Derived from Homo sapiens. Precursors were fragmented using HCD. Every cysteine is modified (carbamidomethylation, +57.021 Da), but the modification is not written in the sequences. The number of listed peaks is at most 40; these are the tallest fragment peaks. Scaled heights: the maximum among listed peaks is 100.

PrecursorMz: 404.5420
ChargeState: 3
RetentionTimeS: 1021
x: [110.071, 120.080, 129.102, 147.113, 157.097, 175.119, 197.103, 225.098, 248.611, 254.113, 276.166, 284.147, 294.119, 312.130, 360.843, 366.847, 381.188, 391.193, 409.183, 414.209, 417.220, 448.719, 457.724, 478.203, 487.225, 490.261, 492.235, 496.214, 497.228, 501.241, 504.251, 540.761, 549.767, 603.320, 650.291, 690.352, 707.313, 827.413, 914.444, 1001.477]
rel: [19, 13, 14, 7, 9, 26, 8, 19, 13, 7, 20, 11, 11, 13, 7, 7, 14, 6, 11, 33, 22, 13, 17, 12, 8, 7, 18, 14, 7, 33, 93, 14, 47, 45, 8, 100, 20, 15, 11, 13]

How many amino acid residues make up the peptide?
Peptide length = 12 residues.

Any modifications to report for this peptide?
The answer is no.

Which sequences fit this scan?
  IPSSHSVSGGQR: very high

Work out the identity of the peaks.
690.352 y7; 504.251 y5; 549.767 y11²⁺; 603.320 y6; 414.209 y8²⁺; 501.241 y10²⁺; 175.119 y1; 417.220 y4; 110.071 immonium H; 225.098 int. SH; 492.235 y10-H2O²⁺; 457.724 y9²⁺; 827.413 y8; 540.761 y11-H2O²⁺; 496.214 int. PSSHS; 312.130 int. SSH; 1001.477 y10; 448.719 y9-H2O²⁺; 409.183 int. PSSH; 914.444 y9; 294.119 int. SSH-H2O; 197.103 int. SH-CO; 487.225 y5-NH3; 366.847 y11³⁺